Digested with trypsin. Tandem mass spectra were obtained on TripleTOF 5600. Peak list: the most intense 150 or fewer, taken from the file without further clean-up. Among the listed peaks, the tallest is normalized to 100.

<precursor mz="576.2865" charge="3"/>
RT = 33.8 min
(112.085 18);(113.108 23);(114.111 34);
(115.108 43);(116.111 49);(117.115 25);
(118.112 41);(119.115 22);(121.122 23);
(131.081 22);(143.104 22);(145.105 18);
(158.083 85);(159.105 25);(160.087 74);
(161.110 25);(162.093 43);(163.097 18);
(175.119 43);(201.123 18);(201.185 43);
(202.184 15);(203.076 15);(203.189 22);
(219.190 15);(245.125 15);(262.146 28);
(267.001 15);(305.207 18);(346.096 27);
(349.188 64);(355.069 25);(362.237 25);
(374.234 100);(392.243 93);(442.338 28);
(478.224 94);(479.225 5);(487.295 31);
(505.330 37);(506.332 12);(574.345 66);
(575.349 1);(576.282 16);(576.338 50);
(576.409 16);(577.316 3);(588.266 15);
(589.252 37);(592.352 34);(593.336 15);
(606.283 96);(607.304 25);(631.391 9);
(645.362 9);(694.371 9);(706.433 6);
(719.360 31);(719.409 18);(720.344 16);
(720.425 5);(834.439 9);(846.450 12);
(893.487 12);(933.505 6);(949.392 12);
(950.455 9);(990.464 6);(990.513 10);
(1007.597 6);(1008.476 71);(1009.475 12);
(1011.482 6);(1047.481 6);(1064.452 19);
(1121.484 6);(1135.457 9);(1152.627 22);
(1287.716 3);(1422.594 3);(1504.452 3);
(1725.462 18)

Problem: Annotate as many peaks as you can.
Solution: 606.283 is y5, 478.224 is y4, 392.243 is b1, 1008.476 is b7, 574.345 is b3-H2O, 349.188 is y3, 116.111 is reporter ion, 175.119 is y1, 115.108 is reporter ion, 118.112 is reporter ion, 505.330 is b2, 589.252 is y5-NH3, 592.352 is b3, 114.111 is reporter ion, 719.360 is y6, 262.146 is y2, 117.115 is reporter ion, 121.122 is reporter ion, 113.108 is reporter ion, 119.115 is reporter ion, 1064.452 is y9, 112.085 is Imm-R-NH3, 201.123 is IS internal, 576.282 is precursor(3+), 245.125 is y2-NH3, 588.266 is y5-H2O, 1009.475 is b7 iso1, 506.332 is b2 iso1, 990.464 is b7-H2O, 479.225 is y4 iso1, 575.349 is b3-H2O iso1

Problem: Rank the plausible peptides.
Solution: [+304.2054]-SISADDDLQESSR, probability 99%

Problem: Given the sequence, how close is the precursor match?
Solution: Calculation gives m/z 576.2847, hence an error of +3.1 ppm.

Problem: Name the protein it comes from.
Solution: Negative elongation factor E (NELFE, P18615), residues 113 to 125.

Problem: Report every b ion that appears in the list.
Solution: b1, b2, b3 and b7.

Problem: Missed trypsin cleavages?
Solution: There are none.